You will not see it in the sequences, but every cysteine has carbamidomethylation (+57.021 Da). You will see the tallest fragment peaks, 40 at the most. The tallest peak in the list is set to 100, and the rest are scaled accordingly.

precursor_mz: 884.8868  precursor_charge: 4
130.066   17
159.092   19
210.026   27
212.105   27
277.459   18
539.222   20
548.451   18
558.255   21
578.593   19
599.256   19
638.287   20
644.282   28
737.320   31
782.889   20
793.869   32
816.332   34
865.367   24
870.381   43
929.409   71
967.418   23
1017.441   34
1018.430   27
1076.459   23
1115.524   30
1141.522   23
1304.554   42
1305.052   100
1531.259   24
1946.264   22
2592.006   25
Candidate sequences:
1. EQGGQGVCLPNYEATCWLWGDPHYHSFDGR, probable
Mods: only the fixed ones
Formula: C156H214N44O48S2
Mass error: +2.3 ppm
Intensity explained: 57%
Precursor neutral mass: 3535.518 Da
Residues whose order the peaks leave open: E1-C8, P10-A14, T15-W17, G20-D21, H23-R30
Peaks accounted for: 1305.052 y21²⁺+i | 929.409 b9 | 1304.554 y21²⁺ | 816.332 b8 | 1017.441 y16²⁺ | 793.869 y13²⁺ | 737.320 y12²⁺ | 644.282 y11²⁺ | 1018.430 y8 | 212.105 int PN | 558.255 y9²⁺ | 539.222 b6-H2O | 638.287 b7-H2O | 159.092 immonium W

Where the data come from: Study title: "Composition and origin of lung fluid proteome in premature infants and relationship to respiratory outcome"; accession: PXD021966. The sample was sourced from Homo sapiens. The sample: material: tracheal aspirate; clinical group: intubated premature infant with lung injury. Digestion enzyme: trypsin. Acquisition details: instrument Q Exactive, fragmentation HCD.